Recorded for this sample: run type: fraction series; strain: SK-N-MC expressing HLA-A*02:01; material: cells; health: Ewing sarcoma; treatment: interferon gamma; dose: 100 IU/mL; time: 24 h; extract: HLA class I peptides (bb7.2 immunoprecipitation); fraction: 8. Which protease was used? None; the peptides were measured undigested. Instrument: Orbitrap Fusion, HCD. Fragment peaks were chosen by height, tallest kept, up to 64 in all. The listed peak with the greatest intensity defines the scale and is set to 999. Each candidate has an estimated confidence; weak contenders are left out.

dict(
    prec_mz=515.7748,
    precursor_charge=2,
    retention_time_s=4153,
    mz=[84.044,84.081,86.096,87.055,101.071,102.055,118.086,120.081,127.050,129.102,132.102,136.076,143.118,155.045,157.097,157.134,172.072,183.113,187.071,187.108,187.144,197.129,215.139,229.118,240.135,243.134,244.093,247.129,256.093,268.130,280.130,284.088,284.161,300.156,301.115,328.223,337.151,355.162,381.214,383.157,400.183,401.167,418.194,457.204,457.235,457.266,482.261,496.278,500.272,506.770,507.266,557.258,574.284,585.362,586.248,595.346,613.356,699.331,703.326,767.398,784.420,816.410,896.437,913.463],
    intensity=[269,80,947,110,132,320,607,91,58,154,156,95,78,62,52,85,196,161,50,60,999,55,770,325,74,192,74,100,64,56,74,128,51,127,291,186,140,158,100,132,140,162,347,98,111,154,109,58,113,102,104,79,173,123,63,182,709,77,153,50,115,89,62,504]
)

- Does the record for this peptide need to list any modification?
  No, none to report.

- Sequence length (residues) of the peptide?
  10 residues long.

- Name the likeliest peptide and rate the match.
  TLIEGVGNEV - 0.99

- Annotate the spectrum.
  187.144: a2; 86.096: imm(L/I); 215.139: b2; 613.356: b6; 118.086: y1; 913.463: b9; 418.194: y4; 229.118: y2-18; 102.055: imm(E); 301.115: internal-GNE; 84.044: imm(E-18); 172.072: internal-GN; 243.134: internal-IE; 328.223: b3; 595.346: b6-18; 574.284: y6; 401.167: y4-17; 129.102: internal-GV-28; 457.266: b4; 703.326: y7; 400.183: y4-18; 300.156: internal-IEG; 585.362: a6; 784.420: b8; 87.055: imm(N); 507.266: parent-17^2+; 506.770: parent-18^2+; 247.129: y2; 816.410: y8; 557.258: y6-17; 244.093: internal-NE; 896.437: b9-17; 496.278: b5-18; 197.129: b2-18; 157.097: internal-GV; 187.071: internal-EG; 767.398: b8-17